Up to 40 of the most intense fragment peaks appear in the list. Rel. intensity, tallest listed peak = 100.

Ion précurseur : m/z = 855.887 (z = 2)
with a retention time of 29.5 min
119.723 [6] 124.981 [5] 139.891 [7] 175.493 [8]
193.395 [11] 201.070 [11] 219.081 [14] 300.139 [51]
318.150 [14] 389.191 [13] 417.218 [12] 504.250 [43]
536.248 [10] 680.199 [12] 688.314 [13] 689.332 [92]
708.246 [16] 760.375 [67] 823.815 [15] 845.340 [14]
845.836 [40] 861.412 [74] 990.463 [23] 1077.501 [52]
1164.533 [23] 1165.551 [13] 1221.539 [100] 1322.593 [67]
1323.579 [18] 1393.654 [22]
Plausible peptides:
1. MSVATGSSETAGGASGGGAR, 99%
Elemental formula: C65H111N23O29S | Calculated mass: 1709.7639 Da | Matched intensity: 80% | Protein match: Protein phosphatase 1 regulatory subunit 14C (PPP1R14C, Q8TAE6) | Protein positions: 1-20 | Taxon: Homo sapiens | Precursor neutral mass: 1709.759 Da | Order taken from the database: M1-S2, G12-A14, G16-R20
Annotated peaks: b2-H2O = 201.070; b2 = 219.081; b3-H2O = 300.139; b3 = 318.150; b4 = 389.191; y5 = 417.218; y6 = 504.250; y17-H2O++ = 688.314; y9 = 689.332; y10 = 760.375; y11 = 861.412; y12 = 990.463; y13 = 1077.501; y14 = 1164.533; y15 = 1221.539; y16 = 1322.593; y17 = 1393.654

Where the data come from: Sampled organism(s): Homo sapiens. Proteolysis: trypsin. Peptide fragmentation: HCD.